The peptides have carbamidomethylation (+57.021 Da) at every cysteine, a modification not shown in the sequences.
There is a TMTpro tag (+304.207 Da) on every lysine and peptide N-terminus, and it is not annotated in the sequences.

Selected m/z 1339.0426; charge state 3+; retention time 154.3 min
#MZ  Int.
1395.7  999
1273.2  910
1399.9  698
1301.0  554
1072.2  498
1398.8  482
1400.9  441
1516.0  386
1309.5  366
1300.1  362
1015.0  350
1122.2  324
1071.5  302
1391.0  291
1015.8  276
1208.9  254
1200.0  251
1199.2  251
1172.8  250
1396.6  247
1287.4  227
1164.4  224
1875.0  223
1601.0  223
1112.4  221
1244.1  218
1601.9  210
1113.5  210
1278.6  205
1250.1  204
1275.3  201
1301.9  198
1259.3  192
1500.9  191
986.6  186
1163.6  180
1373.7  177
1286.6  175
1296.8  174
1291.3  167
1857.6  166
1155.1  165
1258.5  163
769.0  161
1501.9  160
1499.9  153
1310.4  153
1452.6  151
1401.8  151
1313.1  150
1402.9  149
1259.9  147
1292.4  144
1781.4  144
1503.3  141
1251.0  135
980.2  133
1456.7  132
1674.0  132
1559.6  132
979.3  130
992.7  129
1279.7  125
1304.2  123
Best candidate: R(cit)PSSVGELASLGQELQAITTATTPSLDSEGQEPALR
Probability correct: 0.25
Other candidates: RPSSVGELASLGQELQ(deam)AITTATTPSLDSEGQEPALR (0.25); RPSSVGELASLGQ(deam)ELQAITTATTPSLDSEGQEPALR (0.20)
The site of the modification is ambiguous.
Measured neutral mass: 4014.106 Da
Matched peaks, taking the likeliest candidate: 986.6 y9, 1398.8 y13, 1499.9 y14 +T, 1601.0 y15 +T, 1278.6 y24 2+, 1015.0 b17 2+, 1071.5 b18 2+ +I, 1122.2 b19 2+ +T, 1172.8 b20 2+ +T, 1309.5 b23 2+ +ATT, 1199.2 b21-H2O 2+, 1300.1 b23-H2O 2+, 1601.9 y15 M+1

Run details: Sample organism: Homo sapiens. The study maps protein targets of stereochemically defined, alkyne-tagged tryptoline acrylamide electrophiles (stereoprobes) in human cancer cells. It combines protein-directed and cysteine-directed activity-based protein profiling of compound-treated cells. Each run appears to combine several compound treatments in one multiplexed sample. Experimental condition: strain: Ramos; material: cells. Digestion: trypsin. The spectra were recorded with CID fragmentation. Expect fragment mass errors of up to 0.5 m/z.